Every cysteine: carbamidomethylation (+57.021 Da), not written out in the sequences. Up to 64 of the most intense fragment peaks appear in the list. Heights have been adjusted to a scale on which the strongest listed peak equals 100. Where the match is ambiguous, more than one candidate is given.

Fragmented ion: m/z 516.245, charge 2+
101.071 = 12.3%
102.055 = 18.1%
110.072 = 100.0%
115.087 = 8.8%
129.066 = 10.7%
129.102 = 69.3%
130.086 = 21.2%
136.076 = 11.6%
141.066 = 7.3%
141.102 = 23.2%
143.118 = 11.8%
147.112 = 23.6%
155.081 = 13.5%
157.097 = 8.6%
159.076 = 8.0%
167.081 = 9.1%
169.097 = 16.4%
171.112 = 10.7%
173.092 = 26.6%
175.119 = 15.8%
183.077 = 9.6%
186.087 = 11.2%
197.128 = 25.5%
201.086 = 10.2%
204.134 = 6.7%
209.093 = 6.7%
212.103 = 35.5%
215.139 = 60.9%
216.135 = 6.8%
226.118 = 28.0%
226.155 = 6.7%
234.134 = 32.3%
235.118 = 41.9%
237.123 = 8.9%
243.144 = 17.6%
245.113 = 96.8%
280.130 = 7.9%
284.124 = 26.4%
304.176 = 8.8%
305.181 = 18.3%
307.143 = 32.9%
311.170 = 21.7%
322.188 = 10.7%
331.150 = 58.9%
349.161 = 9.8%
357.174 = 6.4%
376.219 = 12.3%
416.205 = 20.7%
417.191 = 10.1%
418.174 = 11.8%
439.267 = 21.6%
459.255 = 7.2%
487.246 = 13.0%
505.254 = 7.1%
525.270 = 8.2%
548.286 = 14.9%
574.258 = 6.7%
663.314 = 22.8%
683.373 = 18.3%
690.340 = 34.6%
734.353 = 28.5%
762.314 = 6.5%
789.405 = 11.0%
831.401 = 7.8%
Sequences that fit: {"EAPADLQCK": 0.99}
Molecular formula: C42H70N12O16S
Calculated monoisotopic mass: 1030.4753 Da
Matched intensity: 27%
Backbone bonds with an ion: 6 of 8
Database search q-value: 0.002
Fragment assignments:
101.071,imm Q
102.055,a1
129.102,y1-H2O
130.086,y1-NH3
147.112,y1
173.092,a2
183.077,b2-H2O
201.086,b2
280.130,b3-H2O
307.143,y2
416.205,y7²⁺
417.191,y3-H2O
418.174,y3-NH3
548.286,y4
663.314,y5
734.353,y6
831.401,y7

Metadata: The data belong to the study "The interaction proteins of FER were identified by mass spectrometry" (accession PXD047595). Sample organism: Arabidopsis thaliana. Peptides were generated by digestion with trypsin. Precursors were fragmented using HCD; instrument: Q Exactive Plus.